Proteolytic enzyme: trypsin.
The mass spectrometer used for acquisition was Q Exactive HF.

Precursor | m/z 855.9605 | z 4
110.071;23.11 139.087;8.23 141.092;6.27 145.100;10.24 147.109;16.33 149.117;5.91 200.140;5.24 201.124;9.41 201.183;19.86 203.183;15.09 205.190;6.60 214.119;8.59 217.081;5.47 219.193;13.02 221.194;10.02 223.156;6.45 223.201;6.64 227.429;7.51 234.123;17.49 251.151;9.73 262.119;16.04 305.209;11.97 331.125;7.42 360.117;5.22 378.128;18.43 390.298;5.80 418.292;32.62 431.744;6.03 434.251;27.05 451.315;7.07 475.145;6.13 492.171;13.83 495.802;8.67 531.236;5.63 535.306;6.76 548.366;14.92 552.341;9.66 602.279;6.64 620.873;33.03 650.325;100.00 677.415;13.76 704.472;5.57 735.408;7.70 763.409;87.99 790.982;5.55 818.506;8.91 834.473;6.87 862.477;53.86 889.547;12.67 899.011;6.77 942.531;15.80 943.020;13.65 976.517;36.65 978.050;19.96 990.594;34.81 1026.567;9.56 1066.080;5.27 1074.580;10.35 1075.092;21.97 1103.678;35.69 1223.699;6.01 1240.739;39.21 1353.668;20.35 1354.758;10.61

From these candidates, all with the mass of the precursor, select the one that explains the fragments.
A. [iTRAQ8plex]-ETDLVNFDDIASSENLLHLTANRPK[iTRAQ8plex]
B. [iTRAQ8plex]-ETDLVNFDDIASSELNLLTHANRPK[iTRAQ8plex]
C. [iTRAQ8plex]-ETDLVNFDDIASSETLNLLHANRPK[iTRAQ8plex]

A, [iTRAQ8plex]-ETDLVNFDDIASSENLLHLTANRPK[iTRAQ8plex].

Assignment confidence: 99%
Fragment ions:
110.071: imm H
214.119: int VN
217.081: int TD
223.156: int LH-CO
234.123: int NF-CO
251.151: int LH
262.119: int NF
305.209: intact tag
331.125: int SEN
378.128: int FDD
434.251: b1
451.315: y1
492.171: int NFDD
495.802: y6++
535.306: b2
548.366: y2
552.341: y7++
620.873: y8++
650.325: b3
677.415: y9++
704.472: y3
763.409: b4
790.982: y11++
818.506: y4
862.477: b5
889.547: y5
899.011: y13++
942.531: y14++
976.517: b6
978.050: y15++
990.594: y6
1103.678: y7
1223.699: y8-NH3
1240.739: y8